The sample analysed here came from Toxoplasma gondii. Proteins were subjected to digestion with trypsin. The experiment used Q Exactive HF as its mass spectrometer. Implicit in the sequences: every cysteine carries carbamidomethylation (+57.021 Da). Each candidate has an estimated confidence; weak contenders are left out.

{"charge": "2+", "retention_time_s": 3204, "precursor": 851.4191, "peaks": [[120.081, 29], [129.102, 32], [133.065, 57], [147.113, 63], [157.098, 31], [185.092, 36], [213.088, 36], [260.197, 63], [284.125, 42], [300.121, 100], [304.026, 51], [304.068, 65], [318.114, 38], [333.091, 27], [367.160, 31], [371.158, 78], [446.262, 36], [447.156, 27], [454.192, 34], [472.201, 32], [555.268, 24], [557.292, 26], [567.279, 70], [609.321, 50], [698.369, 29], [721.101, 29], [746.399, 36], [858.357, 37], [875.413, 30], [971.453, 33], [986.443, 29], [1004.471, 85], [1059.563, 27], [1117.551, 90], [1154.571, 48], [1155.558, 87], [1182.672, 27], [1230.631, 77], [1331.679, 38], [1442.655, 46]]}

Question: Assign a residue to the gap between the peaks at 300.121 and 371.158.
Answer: The gap comes to 71.037. The residue that fits is alanine (A), residue mass 71.037.

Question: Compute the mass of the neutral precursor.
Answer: A neutral mass of 1700.824 Da follows from (m/z − 1.00728) × 2.

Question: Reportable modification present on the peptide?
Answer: No.

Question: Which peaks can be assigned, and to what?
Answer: 300.121 -> b3 | 1117.551 -> y9 | 1004.471 -> y8 | 371.158 -> b4 | 1230.631 -> y10 | 567.279 -> b6-H2O | 147.113 -> y1 | 260.197 -> y2 | 609.321 -> y5 | 1442.655 -> b13 | 284.125 -> int. PDA | 1331.679 -> y11 | 446.262 -> y4 | 213.088 -> int. PD | 185.092 -> b2 | 454.192 -> b5-H2O | 129.102 -> y1-H2O | 472.201 -> b5 | 157.098 -> a2 | 875.413 -> y7 | 986.443 -> y8-H2O | 698.369 -> b7

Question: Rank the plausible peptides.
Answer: {"SPDATLLEEHYADLK": "confident, 99%"}

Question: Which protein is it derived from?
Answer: Nucleoside diphosphate kinase (TGME49_295350, A0A125YXT9), residues 44 to 58.